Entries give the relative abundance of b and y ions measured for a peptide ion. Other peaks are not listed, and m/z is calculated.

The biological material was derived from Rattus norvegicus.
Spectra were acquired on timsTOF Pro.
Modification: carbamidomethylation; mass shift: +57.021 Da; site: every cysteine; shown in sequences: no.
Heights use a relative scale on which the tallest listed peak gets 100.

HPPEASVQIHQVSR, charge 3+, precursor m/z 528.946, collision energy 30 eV
(489.28 39) "y4";
(548.78 47) "b10(2+)";
(562.81 100) "y10(2+)";
(619.28 41) "b6";
(626.34 38) "y5";
(627.33 35) "y11(2+)";
(724.39 41) "y13(2+)";
(739.42 58) "y6";
(867.48 37) "y7";
(959.49 5) "b9";
(1053.58 24) "y9";
(1124.62 12) "y10";
(1253.66 22) "y11"

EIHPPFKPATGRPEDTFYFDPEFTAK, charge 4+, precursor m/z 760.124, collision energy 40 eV
(218.15 57) "y2";
(346.68 75) "y6(2+)";
(380.19 93) "b3";
(404.20 35) "y7(2+)";
(466.27 58) "y4";
(477.25 59) "b4";
(595.31 55) "y5";
(692.36 69) "y6";
(721.37 47) "b6";
(807.39 71) "y7";
(849.46 9) "b7";
(887.45 100) "b16(2+)";
(954.46 56) "y8";
(960.44 28) "y16(2+)";
(960.98 50) "b17(2+)";
(1042.52 62) "b18(2+)";
(1046.49 86) "y18(2+)";
(1095.01 48) "y19(2+)";
(1117.52 18) "y9";
(1173.56 48) "b20(2+)";
(1365.64 18) "y11"

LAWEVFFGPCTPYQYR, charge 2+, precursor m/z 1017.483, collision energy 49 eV
(500.25 81) "b4";
(599.32 57) "b5";
(726.36 62) "y5";
(746.39 100) "b6";
(827.40 58) "y6";
(950.48 57) "b8";
(987.44 81) "y7";
(1084.49 76) "y8";
(1141.51 35) "y9";
(1288.58 12) "y10";
(1435.65 53) "y11"

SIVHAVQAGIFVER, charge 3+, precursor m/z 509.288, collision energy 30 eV
(403.23 32) "y3";
(550.30 100) "y4";
(663.37 40) "y12(2+)";
(663.38 34) "y5";
(720.40 18) "y6";
(791.44 42) "y7";
(806.45 26) "b8";
(863.47 48) "b9"

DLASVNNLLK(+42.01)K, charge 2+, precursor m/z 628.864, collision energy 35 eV
(229.12 74) "b2";
(300.16 65) "b3";
(317.22 100) "y2";
(387.19 58) "b4";
(430.30 79) "y3";
(543.39 58) "y4";
(657.43 99) "y5";
(714.34 60) "b7";
(771.47 58) "y6";
(827.43 49) "b8";
(870.54 44) "y7";
(957.57 64) "y8";
(1028.61 82) "y9"

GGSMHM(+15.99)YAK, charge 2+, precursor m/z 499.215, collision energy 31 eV
(381.21 49) "y3";
(470.18 93) "b5";
(528.25 26) "y4";
(617.22 54) "b6";
(665.31 51) "y5";
(780.28 100) "b7";
(796.35 79) "y6";
(851.32 51) "b8";
(883.38 44) "y7"

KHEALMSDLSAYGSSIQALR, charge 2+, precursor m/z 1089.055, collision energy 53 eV
(266.16 83) "b2";
(359.24 61) "y3";
(395.20 78) "b3";
(466.24 100) "b4";
(487.30 28) "y4";
(579.32 86) "b5";
(600.38 65) "y5";
(687.41 39) "y6";
(710.37 72) "b6";
(774.45 20) "y7";
(797.40 70) "b7";
(831.47 40) "y8";
(912.42 65) "b8";
(994.53 34) "y9";
(1025.51 36) "b9";
(1112.54 19) "b10";
(1152.60 25) "y11";
(1183.58 32) "b11";
(1265.68 26) "y12";
(1380.71 86) "y13";
(1467.74 46) "y14"

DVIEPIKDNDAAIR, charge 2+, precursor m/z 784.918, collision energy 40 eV
(215.10 100) "b2";
(328.19 75) "b3";
(430.28 62) "y4";
(457.23 55) "b4";
(545.30 30) "y5";
(554.28 62) "b5";
(659.35 61) "y6";
(774.37 50) "y7";
(902.47 61) "y8";
(910.49 55) "b8";
(1112.61 61) "y10";
(1139.56 53) "b10";
(1210.59 42) "b11";
(1241.65 34) "y11";
(1354.73 46) "y12"

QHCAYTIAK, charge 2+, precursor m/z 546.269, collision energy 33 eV
(218.15 27) "y2";
(426.16 76) "b3";
(432.28 9) "y4";
(497.19 61) "b4";
(595.34 72) "y5";
(660.26 51) "b5";
(666.38 100) "y6";
(761.30 82) "b6";
(826.41 73) "y7";
(874.39 50) "b7";
(945.42 55) "b8";
(963.47 65) "y8"